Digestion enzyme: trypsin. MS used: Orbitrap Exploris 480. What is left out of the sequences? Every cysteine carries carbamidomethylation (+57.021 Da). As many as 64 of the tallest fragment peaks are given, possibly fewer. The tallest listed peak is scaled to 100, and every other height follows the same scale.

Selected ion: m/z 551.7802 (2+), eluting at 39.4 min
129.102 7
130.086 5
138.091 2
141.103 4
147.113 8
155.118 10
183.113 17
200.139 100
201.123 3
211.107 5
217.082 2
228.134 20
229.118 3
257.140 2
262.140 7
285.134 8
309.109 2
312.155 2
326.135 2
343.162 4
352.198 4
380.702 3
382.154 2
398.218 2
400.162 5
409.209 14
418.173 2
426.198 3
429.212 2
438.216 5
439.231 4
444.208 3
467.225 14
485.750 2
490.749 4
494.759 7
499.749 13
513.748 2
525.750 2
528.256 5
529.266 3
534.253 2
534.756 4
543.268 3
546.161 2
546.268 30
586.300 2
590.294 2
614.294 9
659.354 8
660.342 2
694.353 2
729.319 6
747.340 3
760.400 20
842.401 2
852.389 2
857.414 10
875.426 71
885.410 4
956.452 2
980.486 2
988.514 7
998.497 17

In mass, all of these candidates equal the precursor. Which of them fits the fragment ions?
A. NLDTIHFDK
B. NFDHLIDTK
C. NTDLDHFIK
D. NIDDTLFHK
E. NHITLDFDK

Select A (NLDTIHFDK). Match counts for b and y ions: 16 for A, 4 for B, 6 for C, 10 for D and 7 for E.

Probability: 0.99
What each peak is:
200.139  a2
875.426  y7
546.268  y4
760.400  y6
228.134  b2
409.209  y3
467.225  internal-DTIH
857.414  y7-H2O
659.354  y5
147.113  y1
285.134  internal-HF
129.102  y1-H2O
262.140  y2
988.514  y8
494.759  y8++
130.086  y1-NH3
528.256  y4-H2O
400.162  internal-HFD
438.216  y7++
211.107  b2-NH3
352.198  internal-TIH
343.162  b3
380.702  y6++
543.268  prec-NH3++
229.118  internal-LD
444.208  b4
201.123  internal-LD-CO
426.198  b4-H2O
694.353  b6
326.135  b3-NH3
257.140  internal-HF-CO
429.212  y7-H2O++
485.750  y8-H2O++
217.082  internal-DT
956.452  b8
398.218  internal-IHF